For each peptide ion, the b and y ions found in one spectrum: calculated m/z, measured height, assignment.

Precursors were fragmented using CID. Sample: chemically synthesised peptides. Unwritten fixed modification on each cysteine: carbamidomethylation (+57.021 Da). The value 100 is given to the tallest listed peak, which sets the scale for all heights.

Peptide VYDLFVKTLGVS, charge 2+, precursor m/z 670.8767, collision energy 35
(262.140, 3) "y(3)"
(263.139, 4) "b(2)"
(375.224, 2) "y(4)"
(378.166, 14) "b(3)"
(425.755, 1) "y(8)^2"
(476.271, 3) "y(5)"
(482.297, 2) "y(9)^2"
(491.250, 9) "b(4)"
(539.811, 7) "y(10)^2"
(540.310, 7) "b(9)^2"
(568.821, 15) "b(10)^2"
(604.366, 62) "y(6)"
(618.355, 100) "b(11)^2"
(621.342, 5) "y(11)^2"
(638.318, 18) "b(5)"
(703.435, 25) "y(7)"
(737.387, 30) "b(6)"
(850.503, 29) "y(8)"
(865.482, 3) "b(7)"
(963.587, 5) "y(9)"
(966.529, 3) "b(8)"
(1078.614, 12) "y(10)"
(1079.614, 21) "b(9)"
(1136.635, 17) "b(10)"
(1235.703, 2) "b(11)"

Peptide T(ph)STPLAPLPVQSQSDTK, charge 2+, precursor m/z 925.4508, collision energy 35
(370.101, 2) "b(3)"
(446.722, 2) "y(8)^2"
(450.219, 2) "y(4)"
(578.278, 2) "y(5)"
(580.238, 2) "b(5)"
(600.317, 2) "y(11)^2"
(635.836, 5) "y(12)^2"
(651.275, 4) "b(6)"
(665.310, 6) "y(6)"
(740.904, 100) "y(14)^2"
(748.328, 1) "b(7)"
(791.428, 13) "y(15)^2"
(793.369, 6) "y(7)"
(861.412, 9) "b(8)"
(892.437, 1) "y(8)"
(989.490, 31) "y(9)"
(1057.533, 2) "b(10)"
(1102.574, 2) "y(10)"
(1185.592, 1) "b(11)"
(1199.627, 64) "y(11)"
(1270.664, 18) "y(12)"
(1480.801, 2) "y(14)"

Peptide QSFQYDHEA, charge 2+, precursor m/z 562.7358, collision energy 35
(216.098, 4) "b(2)"
(219.098, 4) "y(2)"
(317.627, 2) "y(5)^2"
(356.156, 20) "y(3)"
(363.166, 13) "b(3)"
(381.656, 16) "y(6)^2"
(453.691, 9) "b(7)^2"
(455.190, 22) "y(7)^2"
(471.183, 60) "y(4)"
(491.225, 9) "b(4)"
(498.707, 13) "y(8)^2"
(518.212, 24) "b(8)^2"
(634.247, 100) "y(5)"
(654.288, 2) "b(5)"
(762.305, 24) "y(6)"
(769.315, 44) "b(6)"
(906.374, 4) "b(7)"
(909.374, 20) "y(7)"
(996.406, 4) "y(8)"

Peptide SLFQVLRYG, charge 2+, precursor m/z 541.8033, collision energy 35
(201.123, 10) "b(2)"
(239.103, 46) "y(2)"
(304.182, 4) "y(5)^2"
(348.192, 11) "b(3)"
(368.211, 1) "y(6)^2"
(395.204, 55) "y(3)"
(422.756, 40) "b(7)^2"
(441.745, 49) "y(7)^2"
(476.250, 14) "b(4)"
(498.287, 11) "y(8)^2"
(504.287, 66) "b(8)^2"
(508.288, 45) "y(4)"
(575.319, 29) "b(5)"
(607.356, 20) "y(5)"
(688.403, 23) "b(6)"
(735.415, 24) "y(6)"
(844.504, 100) "b(7)"
(882.483, 21) "y(7)"

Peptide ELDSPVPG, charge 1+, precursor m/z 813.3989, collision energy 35
(369.213, 6) "y(4)"
(445.193, 4) "b(4)"
(456.245, 2) "y(5)"
(542.246, 4) "b(5)"
(641.314, 100) "b(6)"
(738.367, 2) "b(7)"

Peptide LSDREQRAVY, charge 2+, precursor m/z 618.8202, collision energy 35
(182.081, 2) "y(1)"
(281.150, 3) "y(2)"
(443.230, 22) "b(7)^2"
(461.249, 100) "y(7)^2"
(472.251, 8) "b(4)"
(478.749, 17) "b(8)^2"
(508.288, 4) "y(4)"
(518.762, 11) "y(8)^2"
(528.283, 44) "b(9)^2"
(562.278, 6) "y(9)^2"
(601.294, 50) "b(5)"
(636.346, 32) "y(5)"
(729.353, 4) "b(6)"
(765.389, 10) "y(6)"
(921.490, 1) "y(7)"

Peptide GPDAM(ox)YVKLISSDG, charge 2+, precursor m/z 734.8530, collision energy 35
(270.108, 3) "b(3)"
(278.098, 3) "y(3)"
(341.146, 3) "b(4)"
(365.130, 21) "y(4)"
(478.214, 4) "y(5)"
(488.181, 6) "b(5)"
(496.250, 4) "b(9)^2"
(552.792, 11) "b(10)^2"
(564.784, 3) "y(10)^2"
(591.298, 7) "y(6)"
(596.308, 8) "b(11)^2"
(600.302, 4) "y(11)^2"
(639.824, 5) "b(12)^2"
(651.244, 10) "b(6)"
(657.816, 2) "y(12)^2"
(697.337, 48) "b(13)^2"
(706.342, 7) "y(13)^2"
(719.393, 22) "y(7)"
(750.313, 16) "b(7)"
(818.462, 13) "y(8)"
(878.408, 7) "b(8)"
(981.525, 15) "y(9)"
(991.492, 18) "b(9)"
(1104.576, 100) "b(10)"
(1128.561, 9) "y(10)"
(1191.608, 15) "b(11)"
(1199.598, 5) "y(11)"
(1278.640, 2) "b(12)"

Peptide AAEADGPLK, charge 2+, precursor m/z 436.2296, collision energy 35
(143.081, 23) "b(2)"
(147.113, 6) "y(1)"
(272.124, 14) "b(3)"
(343.161, 10) "b(4)"
(357.250, 4) "y(3)"
(365.193, 21) "y(7)^2"
(400.711, 11) "y(8)^2"
(414.271, 23) "y(4)"
(458.188, 10) "b(5)"
(515.210, 3) "b(6)"
(529.298, 22) "y(5)"
(600.335, 51) "y(6)"
(725.346, 12) "b(8)"
(729.378, 100) "y(7)"
(800.415, 4) "y(8)"

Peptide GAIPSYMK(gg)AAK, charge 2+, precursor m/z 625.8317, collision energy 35
(242.150, 2) "b(3)"
(505.260, 100) "y(8)^2"
(561.802, 9) "y(9)^2"
(662.365, 1) "y(5)"
(825.429, 1) "y(6)"
(912.461, 1) "y(7)"
(1009.514, 20) "y(8)"
(1104.551, 1) "b(10)"

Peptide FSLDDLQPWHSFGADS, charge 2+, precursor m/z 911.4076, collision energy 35
(349.135, 1) "y(4)"
(463.219, 3) "b(4)"
(496.204, 1) "y(5)"
(578.246, 5) "b(5)"
(583.236, 3) "y(6)"
(680.302, 1) "y(12)^2"
(691.330, 7) "b(6)"
(720.295, 8) "y(7)"
(737.815, 5) "y(13)^2"
(765.854, 4) "b(13)^2"
(794.357, 8) "y(14)^2"
(801.373, 42) "b(14)^2"
(819.388, 38) "b(7)"
(837.873, 3) "y(15)^2"
(858.886, 50) "b(15)^2"
(1003.427, 100) "y(9)"
(1102.520, 3) "b(9)"
(1131.485, 7) "y(10)"
(1239.579, 6) "b(10)"
(1244.569, 7) "y(11)"
(1326.611, 2) "b(11)"
(1359.596, 4) "y(12)"
(1473.680, 8) "b(12)"
(1474.623, 9) "y(13)"
(1530.701, 2) "b(13)"

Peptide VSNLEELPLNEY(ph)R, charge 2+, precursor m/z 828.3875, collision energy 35
(301.151, 1) "b(3)"
(414.235, 3) "b(4)"
(418.149, 5) "y(2)"
(543.277, 6) "b(5)"
(547.191, 5) "y(3)"
(661.234, 8) "y(4)"
(672.320, 10) "b(6)"
(678.316, 2) "y(10)^2"
(735.337, 6) "y(11)^2"
(774.318, 3) "y(5)"
(778.853, 4) "y(12)^2"
(785.404, 34) "b(7)"
(871.371, 100) "y(6)"
(882.457, 2) "b(8)"
(984.455, 25) "y(7)"
(995.541, 5) "b(9)"
(1109.584, 2) "b(10)"
(1113.498, 13) "y(8)"
(1238.626, 3) "b(11)"
(1242.540, 9) "y(9)"
(1355.624, 2) "y(10)"
(1481.656, 1) "b(12)"

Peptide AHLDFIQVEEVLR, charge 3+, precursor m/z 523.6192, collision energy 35
(175.119, 9) "y(1)"
(209.103, 2) "b(2)"
(219.111, 6) "b(4)^2"
(258.661, 4) "y(4)^2"
(288.203, 21) "y(2)"
(322.187, 4) "b(3)"
(323.182, 9) "y(5)^2"
(349.187, 30) "b(6)^2"
(372.716, 40) "y(6)^2"
(387.271, 23) "y(3)"
(413.216, 79) "b(7)^2"
(437.214, 53) "b(4)"
(462.751, 100) "b(8)^2"
(493.287, 13) "y(8)^2"
(516.314, 47) "y(4)"
(584.283, 30) "b(5)"
(591.793, 36) "b(10)^2"
(624.335, 4) "y(10)^2"
(641.327, 42) "b(11)^2"
(645.357, 91) "y(5)"
(680.877, 4) "y(11)^2"
(697.367, 66) "b(6)"
(744.425, 74) "y(6)"
(825.425, 53) "b(7)"
(872.484, 15) "y(7)"
(924.494, 9) "b(8)"